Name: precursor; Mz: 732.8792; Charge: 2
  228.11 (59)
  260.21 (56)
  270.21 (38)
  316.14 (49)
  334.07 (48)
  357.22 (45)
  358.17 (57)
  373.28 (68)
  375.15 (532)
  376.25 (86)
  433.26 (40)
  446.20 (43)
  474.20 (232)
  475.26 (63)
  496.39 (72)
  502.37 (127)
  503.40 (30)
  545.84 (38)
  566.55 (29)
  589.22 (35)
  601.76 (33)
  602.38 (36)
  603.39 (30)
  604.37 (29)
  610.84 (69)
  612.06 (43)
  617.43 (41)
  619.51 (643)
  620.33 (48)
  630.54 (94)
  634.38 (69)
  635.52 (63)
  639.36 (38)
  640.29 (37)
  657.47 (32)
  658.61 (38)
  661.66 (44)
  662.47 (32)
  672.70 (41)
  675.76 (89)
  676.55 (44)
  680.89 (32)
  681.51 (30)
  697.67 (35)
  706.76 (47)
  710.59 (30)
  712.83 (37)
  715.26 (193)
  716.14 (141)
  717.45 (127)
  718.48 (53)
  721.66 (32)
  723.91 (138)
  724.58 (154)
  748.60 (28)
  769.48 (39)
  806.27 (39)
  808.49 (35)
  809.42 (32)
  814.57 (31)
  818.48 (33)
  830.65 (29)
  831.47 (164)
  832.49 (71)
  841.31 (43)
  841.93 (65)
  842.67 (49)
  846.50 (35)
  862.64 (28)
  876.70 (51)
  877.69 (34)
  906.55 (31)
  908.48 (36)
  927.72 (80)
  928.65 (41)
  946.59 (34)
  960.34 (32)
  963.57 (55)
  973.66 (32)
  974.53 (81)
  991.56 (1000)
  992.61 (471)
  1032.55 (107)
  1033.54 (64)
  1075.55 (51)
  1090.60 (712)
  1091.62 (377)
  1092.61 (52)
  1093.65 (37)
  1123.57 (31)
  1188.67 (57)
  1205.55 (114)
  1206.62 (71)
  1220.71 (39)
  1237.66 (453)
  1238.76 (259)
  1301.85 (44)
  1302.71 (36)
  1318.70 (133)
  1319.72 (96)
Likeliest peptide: NLFVC[Carbamidomethyl]NSQEILK [99%]
Intensity explained: 68%
Backbone bonds with an ion: 11 of 11
Taxon: Bacillus subtilis
Stretches of unproven order: none
Peak assignments: 260.21 -> y2, 373.28 -> y3, 502.37 -> y4, 630.54 -> y5, 717.45 -> y6, 831.47 -> y7, 991.56 -> y8, 1090.60 -> y9, 1237.66 -> y10, 619.51 -> y10²⁺, 675.76 -> y11²⁺, 228.11 -> b2, 375.15 -> b3, 474.20 -> b4, 634.38 -> b5, 963.57 -> b8, 1205.55 -> b10, 1318.70 -> b11, 974.53 -> y8-NH3, 357.22 -> b3-H2O, 358.17 -> b3-NH3, 818.48 -> b7-NH3, 1075.55 -> b9-NH3, 723.91 -> prec-H2O²⁺, 376.25 -> b3 iso1, 475.26 -> b4 iso1, 503.40 -> y4 iso1, 718.48 -> y6 iso1, 832.49 -> y7 iso1, 992.61 -> y8 iso1, 1091.62 -> y9 iso1, 1206.62 -> b10 iso1, 1238.76 -> y10 iso1, 1319.72 -> b11 iso1

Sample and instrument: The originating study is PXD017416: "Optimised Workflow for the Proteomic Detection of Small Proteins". Source organism: Bacillus subtilis subsp. subtilis str. 168. Conditions of this sample: strain: 168 trp+; material: cells; extract: trypsin digest; method: LTQ Orbitrap Elite, CID. enzyme=trypsin. Fragment ions were generated by CID. Fragment m/z values are accurate only to about 0.5.